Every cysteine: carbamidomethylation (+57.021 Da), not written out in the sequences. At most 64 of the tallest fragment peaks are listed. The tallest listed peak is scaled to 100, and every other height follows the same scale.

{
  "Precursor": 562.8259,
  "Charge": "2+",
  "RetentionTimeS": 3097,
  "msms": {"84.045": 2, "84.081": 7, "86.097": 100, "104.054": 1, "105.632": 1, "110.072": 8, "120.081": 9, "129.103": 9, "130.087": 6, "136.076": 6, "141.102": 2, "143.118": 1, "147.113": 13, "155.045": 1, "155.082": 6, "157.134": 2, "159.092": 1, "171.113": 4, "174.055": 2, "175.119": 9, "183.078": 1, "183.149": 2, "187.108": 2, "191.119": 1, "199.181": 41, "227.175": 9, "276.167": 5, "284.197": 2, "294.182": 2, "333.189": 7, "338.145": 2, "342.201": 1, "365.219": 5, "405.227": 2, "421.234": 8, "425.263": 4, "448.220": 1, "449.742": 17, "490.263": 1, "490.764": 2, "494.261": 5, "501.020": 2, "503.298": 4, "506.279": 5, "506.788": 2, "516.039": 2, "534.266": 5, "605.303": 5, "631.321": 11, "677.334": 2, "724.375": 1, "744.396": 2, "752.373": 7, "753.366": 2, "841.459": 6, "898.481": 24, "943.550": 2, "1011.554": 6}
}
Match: LLGPIHEAFK
Assignment confidence: 0.99
Competing matches: none found
Mods: none; Molecular formula: C54H85N13O13; Precursor error: -1.5 ppm; Share of listed intensity explained: 78%; Bonds covered: 9 of 9; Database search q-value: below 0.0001; Protein match: Peptidase S49 (Pden_2309, A1B4F6); Protein's organism: Paracoccus denitrificans; Measured neutral mass: 1123.637 Da; Residues whose order the peaks leave open: none
Matched peaks:
m/z 84.045: immonium E-H2O
m/z 84.081: immonium K-NH3
m/z 86.097: immonium L/I
m/z 110.072: immonium H
m/z 120.081: immonium F
m/z 129.103: y1-H2O
m/z 130.087: y1-NH3
m/z 143.118: internal LG-CO
m/z 147.113: y1
m/z 155.082: internal GP
m/z 171.113: internal LG
m/z 199.181: a2
m/z 227.175: b2
m/z 284.197: b3
m/z 294.182: y2
m/z 338.145: internal HEA
m/z 365.219: y3
m/z 405.227: internal GPIH
m/z 421.234: y7++
m/z 449.742: y8++
m/z 494.261: y4
m/z 506.279: y9++
m/z 631.321: y5
m/z 744.396: y6
m/z 841.459: y7
m/z 898.481: y8
m/z 1011.554: y9

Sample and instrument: The biological source of the sample is Paracoccus denitrificans PD1222. Peptides were produced with trypsin as the protease. Recorded on Q Exactive.